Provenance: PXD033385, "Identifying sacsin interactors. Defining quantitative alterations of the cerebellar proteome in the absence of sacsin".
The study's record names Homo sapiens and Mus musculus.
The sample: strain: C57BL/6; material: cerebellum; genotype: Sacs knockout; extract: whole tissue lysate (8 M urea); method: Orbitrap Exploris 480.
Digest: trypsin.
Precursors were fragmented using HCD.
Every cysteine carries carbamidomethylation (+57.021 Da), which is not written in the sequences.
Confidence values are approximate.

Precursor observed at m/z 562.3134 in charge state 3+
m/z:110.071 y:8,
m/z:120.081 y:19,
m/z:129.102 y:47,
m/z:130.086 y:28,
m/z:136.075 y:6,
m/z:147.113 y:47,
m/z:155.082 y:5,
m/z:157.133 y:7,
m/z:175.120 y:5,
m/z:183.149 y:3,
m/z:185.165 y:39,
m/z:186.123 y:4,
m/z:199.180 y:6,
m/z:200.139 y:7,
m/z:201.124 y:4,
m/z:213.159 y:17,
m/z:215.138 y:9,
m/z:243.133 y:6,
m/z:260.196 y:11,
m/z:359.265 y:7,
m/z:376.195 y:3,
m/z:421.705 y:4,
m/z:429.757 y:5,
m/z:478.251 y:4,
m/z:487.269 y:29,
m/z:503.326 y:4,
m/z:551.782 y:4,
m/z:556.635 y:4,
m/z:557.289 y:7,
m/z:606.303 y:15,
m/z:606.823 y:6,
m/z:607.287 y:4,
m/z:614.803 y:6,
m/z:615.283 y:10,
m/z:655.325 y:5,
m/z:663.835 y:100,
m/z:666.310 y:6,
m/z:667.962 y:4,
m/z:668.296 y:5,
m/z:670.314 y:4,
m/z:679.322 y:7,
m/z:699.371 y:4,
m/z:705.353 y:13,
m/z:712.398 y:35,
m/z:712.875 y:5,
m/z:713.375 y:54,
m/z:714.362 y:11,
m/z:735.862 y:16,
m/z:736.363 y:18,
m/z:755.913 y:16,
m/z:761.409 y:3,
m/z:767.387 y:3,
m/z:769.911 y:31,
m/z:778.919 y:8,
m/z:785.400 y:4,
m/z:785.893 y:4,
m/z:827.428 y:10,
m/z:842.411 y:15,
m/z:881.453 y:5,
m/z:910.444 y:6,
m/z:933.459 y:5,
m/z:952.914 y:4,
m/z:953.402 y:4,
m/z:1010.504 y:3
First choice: RVVIEDDRIDDVLK, highly likely, 90%
PTMs: none
Formula: C72H125N21O25
Monoisotopic mass: 1683.9155 Da
Matched intensity: 65%
Bonds covered: 5 of 13
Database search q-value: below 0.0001
Precursor neutral mass: 1683.918 Da
Residues whose order the peaks leave open: R1-D6, R8-D11
Fragment ions: y1 (147.113); y2 (260.196); y3 (359.265); y7(2+) (429.757); y8(2+) (487.269); b6 (712.398); b7 (827.428); b11(2+) (663.835); b12(2+) (713.375); b13(2+) (769.911); y1-18 (129.102); y1-17 (130.086); y13-18(2+) (755.913); b2-17(2+) (120.081); b11-17(2+) (655.325); parent-17(3+) (556.635); VI-28 internal (185.165); VI internal (213.159); IE-28 internal (215.138); IE internal (243.133)